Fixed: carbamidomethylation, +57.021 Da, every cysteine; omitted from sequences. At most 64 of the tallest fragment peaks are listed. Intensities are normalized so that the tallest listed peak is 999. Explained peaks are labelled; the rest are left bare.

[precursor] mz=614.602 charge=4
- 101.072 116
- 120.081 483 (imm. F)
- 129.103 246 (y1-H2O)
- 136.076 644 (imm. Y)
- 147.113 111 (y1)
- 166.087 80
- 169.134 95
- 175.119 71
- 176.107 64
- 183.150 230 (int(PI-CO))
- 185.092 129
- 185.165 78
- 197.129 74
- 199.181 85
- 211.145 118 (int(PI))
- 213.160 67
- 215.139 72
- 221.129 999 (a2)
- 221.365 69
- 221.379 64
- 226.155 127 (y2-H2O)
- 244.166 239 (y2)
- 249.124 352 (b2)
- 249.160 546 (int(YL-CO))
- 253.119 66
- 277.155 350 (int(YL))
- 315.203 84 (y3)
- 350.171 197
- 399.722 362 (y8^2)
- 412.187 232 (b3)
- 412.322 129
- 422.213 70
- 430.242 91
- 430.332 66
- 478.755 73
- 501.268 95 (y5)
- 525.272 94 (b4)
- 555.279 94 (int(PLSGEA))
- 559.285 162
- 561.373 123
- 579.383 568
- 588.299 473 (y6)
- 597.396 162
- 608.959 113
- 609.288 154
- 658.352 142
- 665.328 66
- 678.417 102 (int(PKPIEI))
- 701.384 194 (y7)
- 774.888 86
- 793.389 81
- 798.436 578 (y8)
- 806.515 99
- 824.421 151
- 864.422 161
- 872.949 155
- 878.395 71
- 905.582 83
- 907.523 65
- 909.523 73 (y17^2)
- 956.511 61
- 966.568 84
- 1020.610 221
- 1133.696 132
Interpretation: TFYLIDVKPKPIEIPLSGEAPK (prob. 0.99)
Bond coverage: 11 of 21

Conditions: The sample was obtained from Homo sapiens. Conditions of this sample: material: kidney tissue; method: LC-MS/MS, Q Exactive HF. For digestion, trypsin was used. Fragmentation was carried out by HCD.